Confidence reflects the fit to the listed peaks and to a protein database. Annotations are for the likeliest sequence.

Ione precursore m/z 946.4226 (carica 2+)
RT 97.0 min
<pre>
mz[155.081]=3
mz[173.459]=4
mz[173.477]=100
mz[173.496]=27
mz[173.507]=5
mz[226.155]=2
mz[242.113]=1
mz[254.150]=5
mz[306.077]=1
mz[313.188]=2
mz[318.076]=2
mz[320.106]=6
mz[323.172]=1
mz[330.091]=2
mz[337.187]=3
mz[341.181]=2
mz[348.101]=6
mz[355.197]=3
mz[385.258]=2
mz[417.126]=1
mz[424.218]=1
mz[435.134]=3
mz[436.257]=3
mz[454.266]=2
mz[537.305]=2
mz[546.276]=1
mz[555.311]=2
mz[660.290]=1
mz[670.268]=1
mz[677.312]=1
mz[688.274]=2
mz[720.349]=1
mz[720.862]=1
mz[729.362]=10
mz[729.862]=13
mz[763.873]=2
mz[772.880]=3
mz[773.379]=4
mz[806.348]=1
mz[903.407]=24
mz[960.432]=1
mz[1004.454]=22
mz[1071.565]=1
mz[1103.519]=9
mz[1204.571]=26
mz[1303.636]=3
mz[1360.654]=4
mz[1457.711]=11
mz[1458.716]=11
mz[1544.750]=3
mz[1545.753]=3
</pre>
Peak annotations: 385.26 = y3+, 546.28 = y4+, 677.31 = y5+, 806.35 = y6+, 903.41 = y7+, 1004.45 = y8+, 1103.52 = y9+, 1204.57 = y10+, 1303.64 = y11+, 1360.65 = y12+, 1457.71 = y13+, 729.36 = y13++, 1544.75 = y14+, 772.88 = y14++, 348.10 = b2+, 435.13 = b3+, 688.27 = b6+, 660.29 = y5-NH3+, 720.35 = y13-H2O++, 763.87 = y14-H2O++, 330.09 = b2-H2O+, 417.13 = b3-H2O+, 670.27 = b6-H2O+, 320.11 = a2+, 155.08 = int(PG), 242.11 = int(SPG), 254.15 = int(PGV), 341.18 = int(SPGV), 355.20 = int(PGVT), 454.27 = int(PGVTV), 555.31 = int(PGVTVT), 729.86 = y13++ iso1, 773.38 = y14++ iso1, 1458.72 = y13+ iso1, 1545.75 = y14+ iso1
Hits:
  C(+58.01)WSPGVTVTPEMC(+58.01)PIR | 0.99
Elemental formula: C81H126N20O26S3
Calculated mass: 1890.8314 Da
Precursor mass error: -0.4 ppm
Explained intensity: 55%

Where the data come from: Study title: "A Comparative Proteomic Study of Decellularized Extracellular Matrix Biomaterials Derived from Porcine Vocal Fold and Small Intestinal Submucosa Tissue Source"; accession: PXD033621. The material is from Sus scrofa. Recorded for this sample: material: vocal fold; treatment: decellularized. Protein cleavage by trypsin. Mass spectrometer: Orbitrap Fusion.